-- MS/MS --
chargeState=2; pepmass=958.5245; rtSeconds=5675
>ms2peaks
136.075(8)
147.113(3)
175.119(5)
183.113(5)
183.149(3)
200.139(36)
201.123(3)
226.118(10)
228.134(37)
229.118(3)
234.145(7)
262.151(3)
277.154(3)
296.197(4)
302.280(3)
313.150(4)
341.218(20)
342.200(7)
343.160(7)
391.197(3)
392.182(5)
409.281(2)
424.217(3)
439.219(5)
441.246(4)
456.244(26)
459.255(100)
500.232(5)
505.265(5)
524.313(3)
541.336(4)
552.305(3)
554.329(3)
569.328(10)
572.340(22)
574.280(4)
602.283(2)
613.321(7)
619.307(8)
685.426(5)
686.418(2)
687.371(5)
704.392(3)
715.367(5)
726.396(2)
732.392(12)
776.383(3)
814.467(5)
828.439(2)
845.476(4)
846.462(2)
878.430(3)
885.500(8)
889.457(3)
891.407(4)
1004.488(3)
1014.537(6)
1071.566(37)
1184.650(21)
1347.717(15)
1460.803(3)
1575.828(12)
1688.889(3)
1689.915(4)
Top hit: NLIDLYIGEAEILPQSK
Match confidence: confident, 99%
Precursor error: +2.2 ppm
Intensity explained: 81%
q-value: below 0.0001
Organism: Ectocarpus siliculosus
Measured neutral mass: 1915.034 Da
Residues whose order the peaks leave open: N1-L2, P14-Q15
Peak labels:
ion	m/z
immonium Y	136.075
y(1)	147.113
a(2)	200.139
internal ID-28	201.123
internal PQ	226.118
b(2)	228.134
internal ID	229.118
y(2)	234.145
internal LY	277.154
internal PQS	313.150
b(3)	341.218
internal LID	342.200
internal DLY	392.182
b(4)-17	439.219
y(4)-18	441.246
b(4)	456.244
y(4)	459.255
internal IDLY	505.265
a(5)	541.336
b(5)-17	552.305
y(5)-18	554.329
b(5)	569.328
y(5)	572.340
y(6)	685.426
a(6)	704.392
b(6)-17	715.367
b(6)	732.392
y(7)	814.467
b(7)	845.476
y(8)	885.500
y(9)	1014.537
y(10)	1071.566
y(11)	1184.650
y(12)	1347.717
y(13)	1460.803
y(14)	1575.828

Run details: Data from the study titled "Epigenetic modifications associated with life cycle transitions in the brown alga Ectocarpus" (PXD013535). Species: Ectocarpus siliculosus. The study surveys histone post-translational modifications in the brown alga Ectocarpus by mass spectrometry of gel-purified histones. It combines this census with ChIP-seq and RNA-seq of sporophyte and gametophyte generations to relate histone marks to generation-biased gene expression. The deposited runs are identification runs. Sample conditions: strain: Ec32; material: histones from isolated nuclei; extract: acid-extracted histones, SDS-PAGE gel band, protease digest. The enzyme used for digestion was trypsin. Setup: Q Exactive HF-X, HCD.